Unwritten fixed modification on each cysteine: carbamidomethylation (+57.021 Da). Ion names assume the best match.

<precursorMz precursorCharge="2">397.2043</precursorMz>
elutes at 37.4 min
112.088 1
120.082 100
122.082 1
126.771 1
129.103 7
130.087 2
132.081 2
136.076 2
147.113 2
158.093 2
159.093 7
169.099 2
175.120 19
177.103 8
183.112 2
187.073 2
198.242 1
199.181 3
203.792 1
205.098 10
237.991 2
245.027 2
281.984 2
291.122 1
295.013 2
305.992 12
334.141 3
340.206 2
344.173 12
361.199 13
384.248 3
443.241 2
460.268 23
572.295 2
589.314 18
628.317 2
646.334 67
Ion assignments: y1 +R 175.120, y2 +W 361.199, y3 +V 460.268, y4 +E 589.314, y5 +G 646.334, b2 +FG 205.098, b3 +E 334.141, y1-NH3 158.093, y2-NH3 344.173, y3-NH3 443.241, y5-H2O 628.317, a2 177.103, int GE 187.073, imm(R-NH3) 112.088, imm(F) 120.082, imm(W) 159.093
Peptide candidates:
1) FGEVWR (prob. 99%)
Modifications: none
Calculated monoisotopic mass: 792.3919 Da
Precursor error: +2.7 ppm
Bonds covered: 5 of 5
Observed mass: 792.394 Da

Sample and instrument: Organism of origin: Homo sapiens. For digestion, trypsin was used. The fragments were produced by HCD.